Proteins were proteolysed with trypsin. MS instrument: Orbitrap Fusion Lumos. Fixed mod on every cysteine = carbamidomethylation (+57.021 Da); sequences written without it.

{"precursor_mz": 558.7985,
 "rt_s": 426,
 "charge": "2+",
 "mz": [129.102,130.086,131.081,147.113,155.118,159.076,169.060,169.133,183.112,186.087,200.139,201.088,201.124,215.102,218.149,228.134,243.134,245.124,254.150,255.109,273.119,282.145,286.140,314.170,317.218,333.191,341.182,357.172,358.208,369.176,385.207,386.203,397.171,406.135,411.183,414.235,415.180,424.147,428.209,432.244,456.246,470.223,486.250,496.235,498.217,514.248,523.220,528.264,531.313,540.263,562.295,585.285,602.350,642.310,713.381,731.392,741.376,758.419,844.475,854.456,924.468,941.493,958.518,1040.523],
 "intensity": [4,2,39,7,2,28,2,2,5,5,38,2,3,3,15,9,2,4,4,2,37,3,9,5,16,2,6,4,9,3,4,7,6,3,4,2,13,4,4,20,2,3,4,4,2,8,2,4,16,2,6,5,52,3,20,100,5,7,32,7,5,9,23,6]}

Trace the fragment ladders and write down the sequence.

Precursor at m/z 558.7985 and 2+, hence neutral mass 1115.582 Da.

y series, C-terminal end first, starting from the mass of water plus a proton (19.018):
y1 147.113: +128.095 = K
y2 218.149: +71.036 = A
y3 317.218: +99.069 = V
y4 432.244: +115.026 = D
y5 531.313: +99.069 = V
y6 602.350: +71.037 = A
y7 731.392: +129.042 = E
y8 844.475: +113.083 = L/I
y9 958.518: +114.043 = N
From the end of the y ladder to the whole peptide (MH+): 158.07 = a gap that may be A + S, or G + T (this step gives no order)

b fragments, read from the N-terminus, starting with one proton (1.007):
b2 159.076: +158.069 = a gap that may be A + S, or G + T (this step gives no order)
b3 273.119: +114.043 = N
b4 386.203: +113.084 = L/I

Together the steps give [158.069]NLEAVDVAK, with each open stretch written as its mass. Mass does not tell L from I, so L stands for either.

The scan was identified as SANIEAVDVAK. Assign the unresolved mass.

- SA: calculated 158.069, observed 158.069
The peptide's calculated mass is 1115.582 Da.

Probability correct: 99%
Interpreted peaks:
- 129.102: y1-H2O
- 130.086: y1-NH3
- 131.081: a2
- 147.113: y1
- 159.076: b2
- 186.087: AN internal
- 200.139: y2-H2O
- 201.088: EA internal
- 201.124: y2-NH3
- 215.102: VD internal
- 218.149: y2
- 228.134: NI internal
- 243.134: IE internal
- 245.124: a3
- 255.109: b3-H2O
- 273.119: b3
- 286.140: AVD internal
- 314.170: IEA internal
- 317.218: y3
- 358.208: a4
- 369.176: b4-NH3
- 385.207: AVDV internal
- 386.203: b4
- 414.235: y4-H2O
- 415.180: EAVD internal
- 432.244: y4
- 498.217: b5-NH3
- 531.313: y5
- 602.350: y6
- 713.381: y7-H2O
- 731.392: y7
- 844.475: y8
- 941.493: y9-NH3
- 958.518: y9